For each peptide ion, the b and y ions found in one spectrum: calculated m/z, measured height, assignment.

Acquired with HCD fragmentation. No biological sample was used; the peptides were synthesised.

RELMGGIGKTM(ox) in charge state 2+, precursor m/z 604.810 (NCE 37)
166.053=1.000 [y1]
267.101=0.580 [y2]
286.151=0.040 [b2]
294.152=0.040 [b5^2]
395.196=0.070 [y3]
399.235=0.040 [b3]
452.217=0.070 [y4]
471.763=0.030 [b9^2]
522.287=0.350 [b10^2]
530.276=0.070 [b4]
587.297=0.070 [b5]
644.318=0.390 [b6]
679.344=0.030 [y7]
757.403=0.390 [b7]
814.424=0.620 [b8]
942.519=0.690 [b9]
1043.567=0.040 [b10]

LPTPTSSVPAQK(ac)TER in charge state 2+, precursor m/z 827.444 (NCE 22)
175.119=0.030 [y1]
211.144=0.100 [b2]
312.192=0.250 [b3]
405.209=0.020 [y3]
510.292=0.030 [b5]
575.315=0.050 [y4]
597.324=0.050 [b6]
671.852=1.000 [y12^2]
684.356=0.040 [b7]
703.373=0.010 [y5]
722.376=0.400 [y13^2]
770.902=0.350 [y14^2]
783.425=0.360 [b8]
871.463=0.940 [y7]
970.532=0.120 [y8]
1057.564=0.130 [y9]
1079.573=0.010 [b11]
1144.596=0.080 [y10]
1245.643=0.040 [y11]
1342.696=0.380 [y12]
1443.744=0.140 [y13]
1479.769=0.020 [b14]

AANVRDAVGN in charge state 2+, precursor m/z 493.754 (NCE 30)
133.061=0.560 [y1]
143.081=0.250 [b2]
190.082=0.750 [y2]
257.124=0.120 [b3]
289.151=0.150 [y3]
512.294=0.100 [b5]
627.321=0.080 [b6]
631.316=0.160 [y6]
698.358=0.420 [b7]
730.384=0.140 [y7]
797.426=1.000 [b8]
844.427=0.370 [y8]
854.448=0.520 [b9]

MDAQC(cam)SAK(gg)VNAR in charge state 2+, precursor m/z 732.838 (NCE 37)
175.119=0.130 [y1]
246.156=0.100 [y2]
247.075=0.570 [b2]
318.112=0.220 [b3]
360.199=0.290 [y3]
446.170=0.070 [b4]
459.267=0.320 [y4]
701.405=0.280 [y5]
772.442=0.320 [y6]
859.474=0.690 [y7]
1019.505=1.000 [y8]
1147.564=0.150 [y9]
1218.601=0.120 [y10]

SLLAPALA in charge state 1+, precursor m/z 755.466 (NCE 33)
201.123=0.340 [b2]
203.139=0.220 [y2]
274.176=0.060 [y3]
314.207=0.560 [b3]
371.229=1.000 [y4]
385.245=0.140 [b4]
442.266=0.130 [y5]
482.297=0.060 [b5]
553.334=0.080 [b6]
666.419=0.020 [b7]

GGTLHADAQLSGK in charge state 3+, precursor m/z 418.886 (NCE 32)
115.050=0.160 [b2]
147.113=0.270 [y1]
202.629=0.040 [y4^2]
204.134=0.470 [y2]
216.098=0.040 [b3]
291.166=1.000 [y3]
362.175=0.040 [b8^2]
404.250=0.610 [y4]
463.738=0.370 [y9^2]
466.241=0.060 [b5]
520.280=0.070 [y10^2]
532.309=0.070 [y5]
537.278=0.060 [b6]
570.804=0.040 [y11^2]
603.346=0.120 [y6]
652.305=0.130 [b7]
718.373=0.110 [y7]
723.342=0.150 [b8]
789.410=0.270 [y8]
851.401=0.070 [b9]
926.469=0.070 [y9]

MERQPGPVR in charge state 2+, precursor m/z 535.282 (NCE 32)
175.119=0.920 [y1]
261.090=0.180 [b2]
350.166=0.070 [b6^2]
371.240=0.090 [y3]
398.692=0.170 [b7^2]
405.241=0.990 [y7^2]
417.191=0.470 [b3]
428.262=0.090 [y4]
448.226=0.080 [b8^2]
469.762=0.070 [y8^2]
525.314=1.000 [y5]
545.250=0.280 [b4]
653.373=0.360 [y6]
699.324=0.290 [b6]
796.377=0.050 [b7]
895.445=0.520 [b8]

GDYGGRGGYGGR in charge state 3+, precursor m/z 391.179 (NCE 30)
173.056=0.060 [b2]
175.119=0.030 [y1]
289.162=0.060 [y3]
390.199=0.160 [y8^2]
418.710=1.000 [y9^2]
452.225=0.010 [y4]
500.241=0.580 [y10^2]
509.247=0.020 [y5]
566.268=0.100 [y6]

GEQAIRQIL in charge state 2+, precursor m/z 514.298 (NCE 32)
132.102=0.400 [y1]
187.071=0.430 [b2]
245.186=0.280 [y2]
315.130=0.260 [b3]
328.180=0.040 [b6^2]
386.167=0.180 [b4]
392.209=0.050 [b7^2]
529.346=0.530 [y4]
642.430=0.570 [y5]
655.352=0.270 [b6]
713.467=1.000 [y6]
783.411=0.510 [b7]
841.525=0.630 [y7]
896.495=0.140 [b8]

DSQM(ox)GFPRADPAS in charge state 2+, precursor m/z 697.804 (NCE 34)
106.050=0.060 [y1]
177.087=0.040 [y2]
203.066=0.110 [b2]
274.140=0.450 [y3]
331.125=0.190 [b3]
389.167=0.030 [y4]
460.204=0.020 [y5]
478.160=0.110 [b4]
561.238=0.020 [b10^2]
609.764=0.020 [b11^2]
616.305=0.060 [y6]
682.250=0.030 [b6]
713.358=1.000 [y7]
860.426=0.140 [y8]
917.448=0.620 [y9]
935.404=0.030 [b8]
1006.441=0.040 [b9]
1064.483=0.190 [y10]
1121.468=0.180 [b10]

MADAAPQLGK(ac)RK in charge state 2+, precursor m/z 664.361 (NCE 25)
147.113=0.040 [y1]
203.085=0.040 [b2]
303.214=0.020 [y2]
318.112=0.120 [b3]
389.149=0.200 [b4]
434.772=0.280 [y7^2]
460.186=0.250 [b5]
470.290=0.110 [y8^2]
505.809=0.380 [y9^2]
530.341=0.100 [y4]
563.322=0.180 [y10^2]
591.308=0.020 [b11^2]
598.841=0.090 [y11^2]
643.425=0.040 [y5]
771.484=0.010 [y6]
798.381=0.040 [b8]
868.536=1.000 [y7]
939.573=0.130 [y8]
1010.611=0.040 [y9]
1125.637=0.070 [y10]
1181.609=0.020 [b11]
1196.675=0.020 [y11]

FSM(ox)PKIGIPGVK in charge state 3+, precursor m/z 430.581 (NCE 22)
147.113=0.040 [y1]
200.631=0.120 [y4^2]
235.108=0.060 [b2]
303.203=0.010 [y3]
304.149=0.030 [b5^2]
342.226=0.020 [y7^2]
360.691=0.020 [b6^2]
382.143=0.030 [b3]
400.255=0.280 [y4]
406.274=0.010 [y8^2]
445.744=0.030 [b8^2]
454.800=0.180 [y9^2]
528.318=0.280 [y10^2]
570.361=0.100 [y6]
571.834=1.000 [y11^2]
607.291=0.020 [b5]
683.445=0.060 [y7]
777.396=0.050 [b7]
890.480=0.040 [b8]
908.593=0.040 [y9]
1044.555=0.020 [b10]

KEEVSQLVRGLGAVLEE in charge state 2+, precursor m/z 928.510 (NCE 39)
148.060=0.577 [y1]
258.145=0.808 [b2]
277.103=0.346 [y2]
387.187=0.808 [b3]
390.187=0.154 [y3]
486.256=0.423 [b4]
535.304=0.154 [b9^2]
563.814=0.154 [b10^2]
573.288=0.154 [b5]
620.356=0.154 [b11^2]
648.867=0.654 [b12^2]
684.386=1.000 [b13^2]
701.346=0.154 [b6]
733.920=0.308 [b14^2]
814.430=0.192 [b7]
913.499=0.154 [b8]
943.521=0.385 [y9]
1042.589=0.423 [y10]
1069.600=0.154 [b9]
1126.621=0.077 [b10]
1155.673=0.423 [y11]
1239.706=0.192 [b11]
1283.732=0.192 [y12]
1296.727=0.115 [b12]
1367.764=0.154 [b13]
1370.764=0.462 [y13]